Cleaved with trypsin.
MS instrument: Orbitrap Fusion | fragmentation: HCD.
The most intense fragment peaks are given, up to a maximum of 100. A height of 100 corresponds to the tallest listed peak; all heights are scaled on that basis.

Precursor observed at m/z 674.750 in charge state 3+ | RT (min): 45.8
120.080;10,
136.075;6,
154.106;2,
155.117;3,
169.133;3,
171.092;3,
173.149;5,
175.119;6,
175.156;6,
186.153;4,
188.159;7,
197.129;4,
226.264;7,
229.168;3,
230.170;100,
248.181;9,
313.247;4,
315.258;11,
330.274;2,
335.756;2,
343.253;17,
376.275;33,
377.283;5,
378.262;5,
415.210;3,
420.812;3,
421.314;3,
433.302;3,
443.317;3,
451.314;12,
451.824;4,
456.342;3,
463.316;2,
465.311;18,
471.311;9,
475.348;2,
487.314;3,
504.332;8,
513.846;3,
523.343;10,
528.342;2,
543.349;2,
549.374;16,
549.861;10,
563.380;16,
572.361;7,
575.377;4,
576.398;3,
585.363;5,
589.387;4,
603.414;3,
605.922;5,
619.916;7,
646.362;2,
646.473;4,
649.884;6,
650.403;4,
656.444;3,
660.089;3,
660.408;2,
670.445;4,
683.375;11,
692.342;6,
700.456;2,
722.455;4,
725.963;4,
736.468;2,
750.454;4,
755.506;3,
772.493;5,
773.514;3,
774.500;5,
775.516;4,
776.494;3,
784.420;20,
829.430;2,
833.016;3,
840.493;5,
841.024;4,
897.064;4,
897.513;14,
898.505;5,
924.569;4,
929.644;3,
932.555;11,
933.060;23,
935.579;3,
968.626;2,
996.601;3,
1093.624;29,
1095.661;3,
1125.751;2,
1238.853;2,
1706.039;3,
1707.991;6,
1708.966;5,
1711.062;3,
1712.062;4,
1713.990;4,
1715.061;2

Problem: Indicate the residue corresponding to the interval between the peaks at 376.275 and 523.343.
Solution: The gap equals 147.068 and corresponds to phenylalanine (F), which has a residue mass of 147.068.

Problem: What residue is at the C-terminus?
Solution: K, that is, lysine.

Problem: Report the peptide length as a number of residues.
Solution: Its length is 11 residues.

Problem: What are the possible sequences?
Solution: (+229.16)-LQTK(+229.16)PVITC(+57.02)FK(+229.16) - firm

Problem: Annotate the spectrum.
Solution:
| m/z | ion |
|---|---|
| 230.170 | whole tag |
| 376.275 | y1 |
| 1093.624 | y7 |
| 784.420 | y4 |
| 465.311 | b4(2+) |
| 343.253 | b1 |
| 563.380 | b6(2+) |
| 897.513 | y5 |
| 683.375 | y3 |
| 315.258 | a1 |
| 120.080 | imm F |
| 523.343 | y2 |
| 471.311 | b2 |
| 619.916 | b7(2+) |
| 572.361 | b3 |
| 840.493 | y10(2+) |
| 670.445 | b8(2+) |
| 750.454 | b9(2+) |
| 443.317 | a2 |
| 513.846 | b5(2+) |
| 1125.751 | b6 |

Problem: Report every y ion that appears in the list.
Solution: y1, y2, y3, y4, y5, y7 and y10.

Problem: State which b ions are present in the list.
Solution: b1, b2, b3, b4, b5, b6, b7, b8 and b9.

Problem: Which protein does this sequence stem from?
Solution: Tetraspanin-6 (TSPAN6, O43657), residues 8 to 18.